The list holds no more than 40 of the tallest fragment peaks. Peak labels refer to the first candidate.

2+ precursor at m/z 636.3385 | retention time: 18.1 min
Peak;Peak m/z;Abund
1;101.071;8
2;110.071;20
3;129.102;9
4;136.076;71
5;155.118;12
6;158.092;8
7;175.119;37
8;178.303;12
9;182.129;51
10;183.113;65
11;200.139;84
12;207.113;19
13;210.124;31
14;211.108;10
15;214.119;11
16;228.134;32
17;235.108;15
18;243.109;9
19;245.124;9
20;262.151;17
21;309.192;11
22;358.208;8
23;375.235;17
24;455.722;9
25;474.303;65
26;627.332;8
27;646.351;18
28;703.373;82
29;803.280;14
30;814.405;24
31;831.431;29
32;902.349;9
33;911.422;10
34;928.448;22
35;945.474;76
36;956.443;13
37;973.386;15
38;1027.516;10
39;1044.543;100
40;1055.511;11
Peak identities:
ion	m/z
a1	101.071
y1-NH3	158.092
y1	175.119
a2	200.139
b2-H2O	210.124
b2-NH3	211.108
int(VN)	214.119
b2	228.134
int(NQ)	243.109
y2-NH3	245.124
y2	262.151
b3-H2O	309.192
y3-NH3	358.208
y3	375.235
y4	474.303
prec-H2O^2	627.332
y6	646.351
y7	703.373
y8-NH3	814.405
y8	831.431
y9-NH3	928.448
y9	945.474
y10-NH3	1027.516
y10	1044.543
Best candidate: QVVNQGGDVLSR
Confidence in the match: very strong
Alternatives: none close
Modified residues: none
Elemental formula: C52H90N18O19
Precursor mass error: -0.4 ppm
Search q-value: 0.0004
From protein: Microtubule-actin cross-linking factor 1 (O3P69_011965, A0AAW0SK90)
Protein positions: 4425-4436
Protein's organism: Scylla paramamosain
Measured neutral mass: 1270.662 Da

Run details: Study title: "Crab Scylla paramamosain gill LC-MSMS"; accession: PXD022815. Source organism: Scylla paramamosain. Digestion enzyme: trypsin. How were the spectra acquired? On Orbitrap Fusion Lumos, using HCD.